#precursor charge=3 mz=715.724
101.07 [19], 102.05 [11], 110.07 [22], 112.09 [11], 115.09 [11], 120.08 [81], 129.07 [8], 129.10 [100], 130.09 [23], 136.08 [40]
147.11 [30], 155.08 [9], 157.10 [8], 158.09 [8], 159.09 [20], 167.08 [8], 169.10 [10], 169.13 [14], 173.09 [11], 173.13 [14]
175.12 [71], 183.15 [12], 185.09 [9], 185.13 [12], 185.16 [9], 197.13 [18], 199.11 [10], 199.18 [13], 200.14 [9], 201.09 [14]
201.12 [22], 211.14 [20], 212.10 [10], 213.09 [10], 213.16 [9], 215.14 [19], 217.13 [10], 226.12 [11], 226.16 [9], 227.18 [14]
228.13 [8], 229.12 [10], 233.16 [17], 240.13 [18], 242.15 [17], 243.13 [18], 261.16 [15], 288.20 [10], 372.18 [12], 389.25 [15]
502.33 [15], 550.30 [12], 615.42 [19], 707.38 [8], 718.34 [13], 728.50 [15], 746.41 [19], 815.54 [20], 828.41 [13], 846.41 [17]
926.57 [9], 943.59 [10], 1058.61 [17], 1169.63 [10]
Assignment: KELSEMQIQDQSLLLTLR
Assignment confidence: very strong, 99%
Modified residues: none
Cleavages seen: 11 of 17
Labelled peaks: 101.07: imm. Q | 102.05: imm. E | 112.09: imm. R-NH3 | 158.09: y1-NH3 | 175.12: y1 | 240.13: b2-H2O | 288.20: y2 | 389.25: y3 | 502.33: y4 | 615.42: y5 | 718.34: b6 | 728.50: y6 | 815.54: y7 | 846.41: b7 | 926.57: y8-NH3 | 943.59: y8 | 1058.61: y9 | 1169.63: y10-NH3

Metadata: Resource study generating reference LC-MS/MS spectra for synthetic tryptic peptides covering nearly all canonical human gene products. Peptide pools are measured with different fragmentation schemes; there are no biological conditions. Recorded for this sample: run type: standard. Ion dissociation was performed by HCD. Material: synthetic peptides.